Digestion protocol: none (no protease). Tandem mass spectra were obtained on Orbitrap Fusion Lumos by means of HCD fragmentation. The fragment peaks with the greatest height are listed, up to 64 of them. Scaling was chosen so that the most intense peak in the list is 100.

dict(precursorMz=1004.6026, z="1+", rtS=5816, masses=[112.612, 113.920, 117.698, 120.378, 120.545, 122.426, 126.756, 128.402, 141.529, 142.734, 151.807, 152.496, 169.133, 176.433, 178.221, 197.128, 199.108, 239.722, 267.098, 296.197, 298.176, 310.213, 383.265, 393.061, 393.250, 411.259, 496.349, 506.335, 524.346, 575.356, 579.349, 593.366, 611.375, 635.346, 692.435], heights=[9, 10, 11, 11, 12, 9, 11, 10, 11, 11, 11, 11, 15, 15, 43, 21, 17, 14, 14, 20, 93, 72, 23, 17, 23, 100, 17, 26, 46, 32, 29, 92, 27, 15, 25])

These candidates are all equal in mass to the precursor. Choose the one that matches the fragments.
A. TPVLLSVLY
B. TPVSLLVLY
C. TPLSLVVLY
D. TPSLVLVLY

A fits best.

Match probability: 99%
Annotation: 411.259 is b4, 298.176 is b3, 593.366 is b6-H2O, 310.213 is internal-PVL, 524.346 is b5, 611.375 is b6, 506.335 is b5-H2O, 692.435 is b7-H2O, 383.265 is a4, 393.250 is b4-H2O, 197.128 is internal-PV, 496.349 is a5, 199.108 is b2, 169.133 is internal-PV-CO